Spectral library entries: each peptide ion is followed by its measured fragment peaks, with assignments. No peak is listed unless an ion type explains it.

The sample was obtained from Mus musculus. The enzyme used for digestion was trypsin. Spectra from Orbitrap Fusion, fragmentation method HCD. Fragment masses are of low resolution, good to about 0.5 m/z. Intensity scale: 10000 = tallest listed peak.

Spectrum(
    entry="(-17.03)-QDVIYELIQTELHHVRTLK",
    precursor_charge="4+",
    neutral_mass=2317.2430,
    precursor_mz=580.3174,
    moz=[129.12,136.09,199.14,227.08,298.22,326.10,360.96,377.21,411.17,439.11,566.83,602.33,617.38,627.55,672.57,681.51,737.91,753.25,785.66,794.60,849.98,859.03,940.50],
    intensity=[809,3870,1154,1313,1725,1495,789,701,1779,1827,1366,1021,2134,2487,3335,7271,5518,1064,1177,10000,1008,5254,2299],
    assignment=["y1-H2O","immonium Y","a2","b2","a3","b3","y3","y6 2+","a4","b4","y9 2+","b5","y10 2+","y15 3+","y11-H2O 2+","y11 2+","y12 2+","y6","y13-H2O 2+","y13 2+","y14-H2O 2+","y14 2+","y15 2+ or b8-NH3"]
)
Reliability: high, 99%

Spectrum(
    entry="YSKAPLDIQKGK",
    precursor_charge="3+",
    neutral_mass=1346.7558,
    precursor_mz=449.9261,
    moz=[129.03,136.07,146.97,187.07,204.15,223.06,287.20,332.19,345.02,432.23,443.22,460.29,549.49,573.28,688.32,775.25,801.36,898.49,899.37,969.52],
    intensity=[10000,9268,1791,1851,975,1521,2122,2445,2125,2737,2435,2681,1393,2366,2539,1268,933,2896,1313,1420],
    assignment=["y1-H2O","immonium Y","y1","y2-NH3","y2","a2","y5 2+","y3","y6 2+","b4-H2O","y4-NH3","y4","y10 2+","y5","y6","b7","y7","y8","y8 M+1","y9"]
)
Reliability: high, 99%